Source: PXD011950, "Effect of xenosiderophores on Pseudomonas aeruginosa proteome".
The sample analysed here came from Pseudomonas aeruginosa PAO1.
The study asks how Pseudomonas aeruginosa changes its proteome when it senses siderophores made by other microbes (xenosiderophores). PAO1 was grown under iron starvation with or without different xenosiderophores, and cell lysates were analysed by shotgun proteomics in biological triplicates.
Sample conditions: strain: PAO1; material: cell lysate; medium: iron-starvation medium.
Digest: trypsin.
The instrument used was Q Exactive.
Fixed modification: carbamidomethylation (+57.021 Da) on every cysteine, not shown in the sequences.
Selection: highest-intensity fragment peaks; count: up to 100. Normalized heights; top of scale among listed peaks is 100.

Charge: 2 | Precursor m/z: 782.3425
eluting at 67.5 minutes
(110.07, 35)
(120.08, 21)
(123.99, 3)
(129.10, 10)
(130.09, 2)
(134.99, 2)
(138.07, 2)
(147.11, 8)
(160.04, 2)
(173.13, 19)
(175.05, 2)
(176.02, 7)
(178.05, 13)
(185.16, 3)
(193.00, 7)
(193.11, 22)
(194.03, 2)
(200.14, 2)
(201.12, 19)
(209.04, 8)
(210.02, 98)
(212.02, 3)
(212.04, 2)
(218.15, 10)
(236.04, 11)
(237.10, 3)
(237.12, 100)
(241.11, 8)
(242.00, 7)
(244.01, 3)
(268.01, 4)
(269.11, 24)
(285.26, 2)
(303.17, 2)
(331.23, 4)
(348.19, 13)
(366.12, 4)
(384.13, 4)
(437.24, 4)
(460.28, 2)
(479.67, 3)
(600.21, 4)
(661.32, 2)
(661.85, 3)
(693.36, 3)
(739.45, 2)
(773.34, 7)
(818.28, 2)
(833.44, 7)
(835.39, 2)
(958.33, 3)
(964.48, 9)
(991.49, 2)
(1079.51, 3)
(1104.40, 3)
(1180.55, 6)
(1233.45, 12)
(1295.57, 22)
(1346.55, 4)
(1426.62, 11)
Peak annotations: 110.07 = Imm-H | 129.10 = y(1)-H2O | 130.09 = y(1)-NH3 | 147.11 = y(1) | 200.14 = y(2)-H2O | 201.12 = y(2)-NH3 | 218.15 = y(2) | 241.11 = a(2) | 269.11 = b(2) | 331.23 = y(3) | 366.12 = b(3)-H2O | 384.13 = b(3) | 460.28 = y(4) | 479.67 = b(9)-H2O++ | 600.21 = b(5) | 773.34 = prec-H2O++ | 818.28 = b(7) | 833.44 = y(8) | 958.33 = b(9)-H2O | 964.48 = y(9) | 1079.51 = y(10) | 1104.40 = b(10) | 1180.55 = y(11) | 1233.45 = b(11) | 1295.57 = y(12) | 1346.55 = b(12) | 1426.62 = y(13)
Peptide: HMDTDMSSAQELAK
Est. probability: 99%
Other contenders: none found
Modified residues: none
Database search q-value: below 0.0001
Protein: ABC transporter substrate-binding protein (PA3250, Q9HYZ0)
Species: Pseudomonas aeruginosa
Neutral mass: 1562.670 Da
Order not shown by the fragments: S8-Q10